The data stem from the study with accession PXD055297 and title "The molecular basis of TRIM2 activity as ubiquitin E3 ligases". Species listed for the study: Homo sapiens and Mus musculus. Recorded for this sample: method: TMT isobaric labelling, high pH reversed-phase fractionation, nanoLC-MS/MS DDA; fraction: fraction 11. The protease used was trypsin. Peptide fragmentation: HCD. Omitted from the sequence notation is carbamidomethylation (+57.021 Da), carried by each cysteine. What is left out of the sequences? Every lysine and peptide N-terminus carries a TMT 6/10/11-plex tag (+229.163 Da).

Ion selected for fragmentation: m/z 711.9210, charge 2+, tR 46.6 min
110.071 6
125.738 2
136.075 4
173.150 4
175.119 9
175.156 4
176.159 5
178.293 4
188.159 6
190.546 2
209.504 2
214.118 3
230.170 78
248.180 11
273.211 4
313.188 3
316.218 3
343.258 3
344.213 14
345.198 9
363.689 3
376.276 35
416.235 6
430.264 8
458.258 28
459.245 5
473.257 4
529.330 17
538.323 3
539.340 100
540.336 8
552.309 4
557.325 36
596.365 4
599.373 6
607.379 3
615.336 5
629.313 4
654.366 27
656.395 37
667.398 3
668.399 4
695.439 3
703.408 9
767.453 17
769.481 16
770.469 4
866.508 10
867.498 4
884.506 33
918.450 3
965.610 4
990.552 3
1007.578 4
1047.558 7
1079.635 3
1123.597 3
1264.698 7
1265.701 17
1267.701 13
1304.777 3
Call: NNVVIN[+0.9840]YK
Match confidence: 99%
Mods: deamidation on N6; Calculated monoisotopic mass: 1421.8284 Da; Mass error: -0.7 ppm; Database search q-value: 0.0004; Order not shown by the fragments: none
Interpreted peaks: 136.075 Imm-Y; 214.118 int(NV); 230.170 cleaved tag; 313.188 int(NVV); 316.218 a1; 344.213 b1; 376.276 y1; 430.264 a2; 458.258 b2; 529.330 a3; 539.340 y2; 557.325 b3; 654.366 y3; 656.395 b4; 703.408 p-NH3 2+; 767.453 y4; 769.481 b5; 884.506 b6; 1047.558 b7; 1079.635 y7